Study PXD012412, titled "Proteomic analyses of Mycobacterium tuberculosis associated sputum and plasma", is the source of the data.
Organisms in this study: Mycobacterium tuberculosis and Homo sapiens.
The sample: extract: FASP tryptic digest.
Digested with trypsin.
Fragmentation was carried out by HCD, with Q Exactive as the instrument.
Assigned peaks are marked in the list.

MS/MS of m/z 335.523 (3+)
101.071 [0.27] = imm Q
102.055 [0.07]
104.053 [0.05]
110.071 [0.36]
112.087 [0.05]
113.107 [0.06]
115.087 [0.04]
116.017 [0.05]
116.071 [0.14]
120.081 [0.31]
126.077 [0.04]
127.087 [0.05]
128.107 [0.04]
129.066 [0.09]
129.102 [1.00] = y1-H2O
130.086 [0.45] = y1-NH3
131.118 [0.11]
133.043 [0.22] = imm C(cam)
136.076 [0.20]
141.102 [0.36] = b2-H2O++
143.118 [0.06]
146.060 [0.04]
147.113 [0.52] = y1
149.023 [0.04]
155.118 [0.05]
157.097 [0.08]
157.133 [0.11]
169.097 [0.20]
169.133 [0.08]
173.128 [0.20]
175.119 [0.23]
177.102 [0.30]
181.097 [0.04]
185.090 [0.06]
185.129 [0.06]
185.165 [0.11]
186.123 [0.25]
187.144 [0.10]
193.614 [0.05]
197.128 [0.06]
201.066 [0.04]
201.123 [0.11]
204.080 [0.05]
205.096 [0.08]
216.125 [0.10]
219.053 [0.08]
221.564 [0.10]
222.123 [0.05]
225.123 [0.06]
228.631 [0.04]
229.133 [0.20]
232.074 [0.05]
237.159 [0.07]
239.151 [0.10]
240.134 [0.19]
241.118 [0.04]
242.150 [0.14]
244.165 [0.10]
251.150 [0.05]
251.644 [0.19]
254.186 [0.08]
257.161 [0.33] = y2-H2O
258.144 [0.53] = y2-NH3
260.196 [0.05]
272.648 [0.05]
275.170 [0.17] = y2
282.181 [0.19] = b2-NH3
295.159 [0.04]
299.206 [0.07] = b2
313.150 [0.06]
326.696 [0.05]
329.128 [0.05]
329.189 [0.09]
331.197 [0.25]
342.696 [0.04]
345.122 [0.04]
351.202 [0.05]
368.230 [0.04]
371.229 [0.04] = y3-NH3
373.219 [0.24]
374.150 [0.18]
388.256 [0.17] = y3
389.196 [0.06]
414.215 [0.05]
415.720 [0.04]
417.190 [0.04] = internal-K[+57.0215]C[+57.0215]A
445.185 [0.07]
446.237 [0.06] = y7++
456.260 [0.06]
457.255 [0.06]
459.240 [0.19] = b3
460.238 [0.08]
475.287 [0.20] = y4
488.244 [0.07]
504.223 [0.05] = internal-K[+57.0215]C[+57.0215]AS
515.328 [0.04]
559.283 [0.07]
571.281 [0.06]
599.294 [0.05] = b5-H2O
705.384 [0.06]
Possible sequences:
1. LK[+57.0215]C[+57.0215]ASLQK, likely, 75%
2. [+57.0215]-LKC[+57.0215]ASLQK, long shot, 15%
Protein's organism: Homo sapiens